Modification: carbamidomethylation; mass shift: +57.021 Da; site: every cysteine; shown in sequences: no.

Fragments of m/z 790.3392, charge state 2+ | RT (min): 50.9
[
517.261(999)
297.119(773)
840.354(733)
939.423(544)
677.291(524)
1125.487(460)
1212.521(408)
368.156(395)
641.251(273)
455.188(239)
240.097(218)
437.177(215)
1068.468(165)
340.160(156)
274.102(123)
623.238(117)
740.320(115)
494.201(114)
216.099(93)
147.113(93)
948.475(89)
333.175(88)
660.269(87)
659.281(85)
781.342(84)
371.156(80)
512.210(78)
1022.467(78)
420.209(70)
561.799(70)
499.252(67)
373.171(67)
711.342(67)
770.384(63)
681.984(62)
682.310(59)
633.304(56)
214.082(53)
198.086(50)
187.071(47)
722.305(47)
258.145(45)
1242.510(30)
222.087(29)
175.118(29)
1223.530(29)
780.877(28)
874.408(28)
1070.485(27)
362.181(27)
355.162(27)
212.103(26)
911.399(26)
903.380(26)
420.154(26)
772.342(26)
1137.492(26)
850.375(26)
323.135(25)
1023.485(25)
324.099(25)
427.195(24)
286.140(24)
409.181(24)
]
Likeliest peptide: [-17.0265]-QQGASGEVYCPSGEK
Confidence: confident, 99%
Molecular formula: C65H98N18O26S
Intensity explained: 87%
Bond coverage: 12 of 14
Precursor neutral mass: 1578.664 Da
Stretches of unproven order: Q1-Q2, G13-E14
Peak labels: 147.113 (y(1)) | 333.175 (y(3)) | 420.209 (y(4)) | 517.261 (y(5)) | 677.291 (y(6)) | 840.354 (y(7)) | 939.423 (y(8)) | 1068.468 (y(9)) | 1125.487 (y(10)) | 1212.521 (y(11)) | 240.097 (b(2)) | 297.119 (b(3)) | 368.156 (b(4)) | 455.188 (b(5)) | 512.210 (b(6)) | 641.251 (b(7)) | 740.320 (b(8)) | 903.380 (b(9)) | 258.145 (y(2)-H2O) | 499.252 (y(5)-H2O) | 659.281 (y(6)-H2O) | 660.269 (y(6)-NH3) | 222.087 (b(2)-H2O) | 437.177 (b(5)-H2O) | 494.201 (b(6)-H2O) | 623.238 (b(7)-H2O) | 722.305 (b(8)-H2O) | 212.103 (a(2)) | 340.160 (a(4)) | 427.195 (a(5)) | 187.071 (internal GE) | 198.086 (internal GAS-H2O) | 216.099 (internal GAS) | 274.102 (internal SGE) | 286.140 (internal GEV) | 324.099 (internal YC) | 371.156 (internal PSGE) | 373.171 (internal SGEV)

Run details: Organism(s): Homo sapiens. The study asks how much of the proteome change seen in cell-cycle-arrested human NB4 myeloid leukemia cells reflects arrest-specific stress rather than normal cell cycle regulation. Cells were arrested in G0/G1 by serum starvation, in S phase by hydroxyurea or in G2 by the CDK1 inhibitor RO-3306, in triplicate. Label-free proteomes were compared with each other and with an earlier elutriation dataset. Proteins were digested with trypsin. Fragmentation technique: HCD.